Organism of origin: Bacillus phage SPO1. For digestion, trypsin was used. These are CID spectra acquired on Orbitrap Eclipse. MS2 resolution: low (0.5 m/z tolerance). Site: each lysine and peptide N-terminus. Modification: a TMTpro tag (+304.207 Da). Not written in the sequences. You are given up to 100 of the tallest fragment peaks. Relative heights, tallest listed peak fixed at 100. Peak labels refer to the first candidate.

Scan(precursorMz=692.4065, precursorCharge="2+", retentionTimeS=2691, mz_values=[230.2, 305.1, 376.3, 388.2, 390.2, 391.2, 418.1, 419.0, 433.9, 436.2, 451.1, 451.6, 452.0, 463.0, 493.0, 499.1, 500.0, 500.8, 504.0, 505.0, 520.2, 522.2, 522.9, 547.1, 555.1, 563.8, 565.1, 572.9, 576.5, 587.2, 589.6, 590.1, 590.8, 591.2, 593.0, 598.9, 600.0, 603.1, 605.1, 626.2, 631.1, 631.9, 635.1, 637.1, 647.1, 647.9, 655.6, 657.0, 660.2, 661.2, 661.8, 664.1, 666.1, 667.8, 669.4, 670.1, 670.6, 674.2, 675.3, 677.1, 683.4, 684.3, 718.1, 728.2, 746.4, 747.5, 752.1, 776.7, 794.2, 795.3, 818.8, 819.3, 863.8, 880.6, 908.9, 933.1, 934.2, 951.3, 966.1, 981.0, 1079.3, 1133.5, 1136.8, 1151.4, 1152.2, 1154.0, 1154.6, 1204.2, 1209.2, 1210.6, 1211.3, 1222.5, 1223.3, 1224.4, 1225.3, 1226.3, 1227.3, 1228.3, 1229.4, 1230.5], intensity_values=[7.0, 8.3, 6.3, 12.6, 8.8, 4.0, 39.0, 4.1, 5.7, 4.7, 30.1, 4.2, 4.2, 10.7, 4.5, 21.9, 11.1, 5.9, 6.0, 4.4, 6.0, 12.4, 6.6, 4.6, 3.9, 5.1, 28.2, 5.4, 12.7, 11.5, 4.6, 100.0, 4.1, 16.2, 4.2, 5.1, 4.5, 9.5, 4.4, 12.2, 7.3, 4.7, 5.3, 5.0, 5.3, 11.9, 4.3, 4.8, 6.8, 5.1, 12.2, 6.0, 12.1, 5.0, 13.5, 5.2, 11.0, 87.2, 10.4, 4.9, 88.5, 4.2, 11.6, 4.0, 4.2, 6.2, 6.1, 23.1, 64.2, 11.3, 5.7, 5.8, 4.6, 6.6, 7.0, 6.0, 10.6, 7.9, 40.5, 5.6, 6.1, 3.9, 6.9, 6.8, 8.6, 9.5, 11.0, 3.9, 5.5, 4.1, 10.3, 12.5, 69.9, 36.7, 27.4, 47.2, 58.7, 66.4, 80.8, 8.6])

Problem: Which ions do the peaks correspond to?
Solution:
- y1, 451.1
- y2, 565.1
- y3, 666.1
- y4, 794.2
- y6, 966.1
- b1, 418.1
- b3, 590.1
- b4, 718.1
- b5, 819.3
- y2-H2O, 547.1
- a1, 390.2
- precursor-H2O 2+, 683.4
- b1 M+1, 419.0
- y4 M+1, 795.3

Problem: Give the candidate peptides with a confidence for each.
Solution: LGDQTNK
Confidence: 85%